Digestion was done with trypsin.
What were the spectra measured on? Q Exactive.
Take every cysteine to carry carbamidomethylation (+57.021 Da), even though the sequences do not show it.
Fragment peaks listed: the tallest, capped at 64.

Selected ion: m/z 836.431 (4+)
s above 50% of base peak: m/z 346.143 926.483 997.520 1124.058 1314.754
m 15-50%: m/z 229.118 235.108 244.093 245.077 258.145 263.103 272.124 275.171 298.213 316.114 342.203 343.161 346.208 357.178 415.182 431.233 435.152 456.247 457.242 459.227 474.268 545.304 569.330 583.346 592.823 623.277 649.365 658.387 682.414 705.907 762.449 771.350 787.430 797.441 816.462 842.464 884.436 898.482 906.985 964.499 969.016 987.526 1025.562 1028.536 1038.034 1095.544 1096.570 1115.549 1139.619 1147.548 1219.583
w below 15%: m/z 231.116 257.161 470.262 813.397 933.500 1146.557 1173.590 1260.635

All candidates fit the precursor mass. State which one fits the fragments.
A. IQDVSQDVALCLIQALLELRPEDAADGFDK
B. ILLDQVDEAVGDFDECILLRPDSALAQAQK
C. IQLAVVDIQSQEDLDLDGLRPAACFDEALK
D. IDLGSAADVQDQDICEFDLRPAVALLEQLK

Final answer: B, ILLDQVDEAVGDFDECILLRPDSALAQAQK.

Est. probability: 99%
Ion assignments: {"1124.058": "y_20^2", "997.520": "b_9", "926.483": "b_8", "1028.536": "y_10", "964.499": "y_17^2", "842.464": "y_15^2", "245.077": "internal DE", "346.208": "y_3", "649.365": "y_12^2", "705.907": "y_13^2", "906.985": "y_16^2", "592.823": "y_11^2", "762.449": "y_14^2", "545.304": "y_5", "816.462": "y_8", "797.441": "b_7", "258.145": "y_2-17", "263.103": "internal DF", "682.414": "b_6", "1038.034": "y_18^2", "316.114": "internal DEA", "357.178": "internal LDQ", "1095.544": "y_19^2", "235.108": "internal DF-28", "343.161": "internal DQV", "1115.549": "y_20-17^2", "583.346": "b_5", "342.203": "internal LLD", "275.171": "y_2", "474.268": "y_4", "658.387": "y_6", "244.093": "internal DQ", "272.124": "internal VGD", "229.118": "internal LD", "456.247": "internal LDQV", "457.242": "y_4-17", "415.182": "internal VDEA", "898.482": "a_8", "435.152": "internal GDFD", "470.262": "internal LLDQ", "257.161": "y_2-18", "1173.590": "y_21^2"}